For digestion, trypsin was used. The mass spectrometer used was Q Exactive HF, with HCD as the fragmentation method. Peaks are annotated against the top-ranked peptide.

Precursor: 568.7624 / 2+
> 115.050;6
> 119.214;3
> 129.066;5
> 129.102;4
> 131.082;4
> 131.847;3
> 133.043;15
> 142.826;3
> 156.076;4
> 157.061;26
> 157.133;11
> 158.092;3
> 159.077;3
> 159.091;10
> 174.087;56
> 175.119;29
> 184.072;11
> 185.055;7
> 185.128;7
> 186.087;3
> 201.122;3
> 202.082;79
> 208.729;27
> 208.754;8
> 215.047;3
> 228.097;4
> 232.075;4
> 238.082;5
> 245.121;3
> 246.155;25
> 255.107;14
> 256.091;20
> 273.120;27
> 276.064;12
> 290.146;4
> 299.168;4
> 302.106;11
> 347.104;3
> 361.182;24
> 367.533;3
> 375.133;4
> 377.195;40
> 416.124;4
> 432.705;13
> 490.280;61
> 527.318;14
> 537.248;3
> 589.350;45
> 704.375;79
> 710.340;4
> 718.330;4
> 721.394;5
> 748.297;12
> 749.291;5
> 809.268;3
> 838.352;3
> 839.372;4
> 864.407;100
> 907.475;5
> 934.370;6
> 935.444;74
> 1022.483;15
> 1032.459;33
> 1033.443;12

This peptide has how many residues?
10 amino acid residues.

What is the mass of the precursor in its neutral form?
First m/z − 1.00728, then × 2: 1135.510 Da.

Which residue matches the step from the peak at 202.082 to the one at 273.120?
Delta = 71.038; match: alanine (A) (residue mass 71.037).

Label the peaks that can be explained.
  131.082 SA-CO internal
  133.043 imm C(cam)
  158.092 y1-NH3+
  159.077 SA internal
  174.087 a2+
  175.119 y1+
  184.072 b2-H2O+
  185.055 b2-NH3+
  202.082 b2+
  232.075 AC[+57.0215] internal
  245.121 a3+
  246.155 y2+
  255.107 b3-H2O+
  256.091 b3-NH3+
  273.120 b3+
  276.064 C[+57.0215]D internal
  347.104 AC[+57.0215]D internal
  375.133 C[+57.0215]DV internal
  377.195 y3+
  416.124 b4-NH3+
  432.705 y7++
  490.280 y4+
  589.350 y5+
  704.375 y6+
  864.407 y7+
  935.444 y8+
  1022.483 y9+

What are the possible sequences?
NSAC[+57.0215]DVLMAR (near certain)